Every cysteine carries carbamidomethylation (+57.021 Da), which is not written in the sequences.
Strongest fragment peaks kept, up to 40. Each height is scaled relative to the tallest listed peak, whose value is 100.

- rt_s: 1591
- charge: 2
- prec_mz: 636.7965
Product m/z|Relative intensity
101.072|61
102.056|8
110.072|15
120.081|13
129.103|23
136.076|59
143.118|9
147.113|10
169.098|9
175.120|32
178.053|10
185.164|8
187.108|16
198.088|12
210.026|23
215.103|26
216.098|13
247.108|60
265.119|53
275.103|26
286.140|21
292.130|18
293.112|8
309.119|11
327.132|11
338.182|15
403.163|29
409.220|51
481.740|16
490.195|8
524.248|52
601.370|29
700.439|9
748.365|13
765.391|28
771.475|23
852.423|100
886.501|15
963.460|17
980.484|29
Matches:
1. EYQSQIDAYR, probability 99%
Elemental formula: C55H81N15O20
Precursor mass error: +0.2 ppm
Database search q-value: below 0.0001
Protein match: PCI domain-containing protein (FUG_LOCUS477602, A0A4U9EN50)
Position in protein: 213-222
Organism: Gibberella zeae
Order taken from the database: E1-Y2, Q5-I6
Annotated peaks: 175.12: y1, 338.18: y2, 409.22: y3, 524.25: y4, 765.39: y6, 852.42: y7, 980.48: y8, 293.11: b2, 748.37: y6-NH3, 963.46: y8-NH3, 481.74: y8-H2O 2+, 275.10: b2-H2O, 403.16: b3-H2O, 490.20: b4-H2O, 102.06: a1, 265.12: a2, 198.09: internal QS-H2O, 216.10: internal QS, 292.13: internal YQ, 101.07: Imm-Q, 136.08: Imm-Y

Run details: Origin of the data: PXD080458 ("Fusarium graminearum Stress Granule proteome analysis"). Material from Fusarium graminearum was analysed. Recorded for this sample: extract: stress granule-enriched fraction. Enzyme: trypsin. Analysis was carried out on Q Exactive.